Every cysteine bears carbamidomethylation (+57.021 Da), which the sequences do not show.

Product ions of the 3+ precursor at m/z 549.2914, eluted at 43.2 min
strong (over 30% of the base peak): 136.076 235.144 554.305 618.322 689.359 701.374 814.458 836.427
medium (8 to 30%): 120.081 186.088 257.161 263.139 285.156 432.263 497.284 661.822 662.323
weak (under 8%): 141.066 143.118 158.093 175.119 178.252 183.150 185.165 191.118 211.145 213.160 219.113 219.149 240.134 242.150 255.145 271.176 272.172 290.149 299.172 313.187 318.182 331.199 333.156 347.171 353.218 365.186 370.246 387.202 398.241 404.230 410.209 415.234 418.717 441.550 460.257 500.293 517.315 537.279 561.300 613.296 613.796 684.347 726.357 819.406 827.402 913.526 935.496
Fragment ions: y1 +R at 175.119, y2 +D at 290.149, y6 at 726.357, y7 +T at 827.402, y11 2+ at 613.296, y12 2+ +P at 661.822, y12 3+ at 441.550, b2 +LP at 211.145, y1-NH3 at 158.093, a2 at 183.150, y11 2+ isotope at 613.796, y12 2+ isotope at 662.323
Possible peptides:
#1 LPIPPEATTGEIHDR [probable, 90%]
Modified residues: none; Monoisotopic mass: 1644.8471 Da; Matched intensity: 7%; Bonds covered: 7 of 14; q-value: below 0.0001; Residues whose order the peaks leave open: L1-P2, P5-T8, G10-H13
Probable co-eluting peptide: GGAVIFGPQPR, charge 2, m/z 549.81; its peaks: b3 at 186.088, y2 at 272.172, b4 at 285.156, b5 at 398.241, y4 at 497.284, y5 at 554.305, y6 at 701.374, y7 at 814.458, y8 at 913.526

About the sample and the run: Biological source: Moorella thermoacetica ATCC 39073. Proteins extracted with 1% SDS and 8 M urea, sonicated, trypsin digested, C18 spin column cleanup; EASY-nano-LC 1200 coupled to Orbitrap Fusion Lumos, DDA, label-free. Cleavage enzyme: trypsin. Run on Orbitrap Fusion Lumos, fragmented with HCD.